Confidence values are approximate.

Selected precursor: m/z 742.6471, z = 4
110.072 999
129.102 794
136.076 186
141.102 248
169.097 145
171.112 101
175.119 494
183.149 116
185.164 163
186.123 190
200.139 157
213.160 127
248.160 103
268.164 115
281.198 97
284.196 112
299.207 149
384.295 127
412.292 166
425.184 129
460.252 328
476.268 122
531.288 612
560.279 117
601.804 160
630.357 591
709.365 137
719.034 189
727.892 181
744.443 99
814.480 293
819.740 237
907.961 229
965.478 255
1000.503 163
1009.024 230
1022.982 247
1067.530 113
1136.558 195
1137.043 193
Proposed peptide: KAVIVK(cam)NIDDGTSDRPYSHALVAGIDR 80%; alternatively KAVIVKNID(cam)DGTSDRPYSHALVAGIDR 5%
Positional isomers that this scan does not fully resolve.
Source protein: Large ribosomal subunit protein eL27 (RPL27, P61353)
Location: 22-48
Species: Homo sapiens
Peaks accounted for (best match):
110.07 → imm H
531.29 → y5
630.36 → y6
175.12 → y1
460.25 → y4
814.48 → y8
965.48 → y18^2
141.10 → b3-18^2
1022.98 → y19^2
819.74 → y22^3
1009.02 → b18^2
907.96 → y17^2
1136.56 → y21^2
136.08 → imm Y
727.89 → y13^2
412.29 → b4
185.16 → int VI-28
1000.50 → b18-17^2
200.14 → b2
299.21 → b3
213.16 → int VI
384.30 → a4
476.27 → y9^2
284.20 → int AVI
171.11 → int AV
281.20 → b3-18

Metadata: Source species: Homo sapiens. Experimental condition: strain: HEK293T; material: nuclear extract pull-down; extract: mononucleosome pull-down, in-gel digest; bait: H2AK119ub1 mononucleosome and unmodified H2A mononucleosome mixed. Enzyme: trypsin. Spectra were acquired by HCD fragmentation; the instrument was Q Exactive.